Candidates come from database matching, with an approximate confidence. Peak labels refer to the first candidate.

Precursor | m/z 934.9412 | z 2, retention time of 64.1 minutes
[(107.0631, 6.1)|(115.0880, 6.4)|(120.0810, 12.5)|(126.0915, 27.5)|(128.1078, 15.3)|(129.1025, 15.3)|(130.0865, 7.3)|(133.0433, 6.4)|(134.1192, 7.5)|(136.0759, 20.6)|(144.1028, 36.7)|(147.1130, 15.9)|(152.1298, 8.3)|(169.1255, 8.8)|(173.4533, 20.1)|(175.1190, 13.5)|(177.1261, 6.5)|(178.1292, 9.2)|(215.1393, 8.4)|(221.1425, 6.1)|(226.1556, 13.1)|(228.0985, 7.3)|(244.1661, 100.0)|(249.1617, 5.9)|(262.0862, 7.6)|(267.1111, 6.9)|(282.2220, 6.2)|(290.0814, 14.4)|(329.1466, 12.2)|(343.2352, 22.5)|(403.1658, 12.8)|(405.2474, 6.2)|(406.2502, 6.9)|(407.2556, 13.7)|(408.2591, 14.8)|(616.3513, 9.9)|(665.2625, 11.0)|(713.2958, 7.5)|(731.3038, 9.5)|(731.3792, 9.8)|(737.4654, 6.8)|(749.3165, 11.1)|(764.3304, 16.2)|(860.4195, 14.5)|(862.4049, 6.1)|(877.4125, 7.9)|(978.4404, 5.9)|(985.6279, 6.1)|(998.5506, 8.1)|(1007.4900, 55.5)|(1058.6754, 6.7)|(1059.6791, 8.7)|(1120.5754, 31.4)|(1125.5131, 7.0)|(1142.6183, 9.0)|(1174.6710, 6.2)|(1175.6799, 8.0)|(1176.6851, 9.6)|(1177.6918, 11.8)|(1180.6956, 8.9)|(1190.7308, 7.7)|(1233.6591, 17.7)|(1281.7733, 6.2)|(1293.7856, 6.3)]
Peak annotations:
120.0810 Imm-F
129.1025 y(1)-H2O+
130.0865 y(1)-NH3+
133.0433 Imm-C(cam)
147.1130 y(1)+
226.1556 y(2)-H2O+
228.0985 b(3)-H2O+
244.1661 y(2)+
262.0862 int TC(+57.02)
290.0814 int C(+57.02)E
329.1466 b(4)-H2O+
343.2352 y(3)+
403.1658 int C(+57.02)EL
616.3513 y(5)+
731.3038 b(7)-H2O+
731.3792 y(6)+
749.3165 b(7)+
860.4195 y(7)+
862.4049 b(8)+
1007.4900 y(8)+
1120.5754 y(9)+
1233.6591 y(10)+
Proposed peptide: ASSTC(+57.02)ELIFEDC(+57.02)IVPK (0.99)
Molecular formula: C80H129N19O28S2
Error: -0.9 ppm
Explained intensity: 49%
Bonds covered: 9 of 15
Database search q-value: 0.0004
Precursor neutral mass: 1867.868 Da

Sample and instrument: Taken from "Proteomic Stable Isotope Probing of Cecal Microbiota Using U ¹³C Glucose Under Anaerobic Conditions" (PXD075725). Sample conditions: organism: mouse cecal microbiota; treatment: 100% U-13C glucose labelling; medium: deoxygenated M9 medium with 0.3 g/L sodium thioglycolate; setting: anaerobic incubation. For digestion, trypsin was used. Fragmentation by HCD; spectra measured on Orbitrap Fusion Lumos.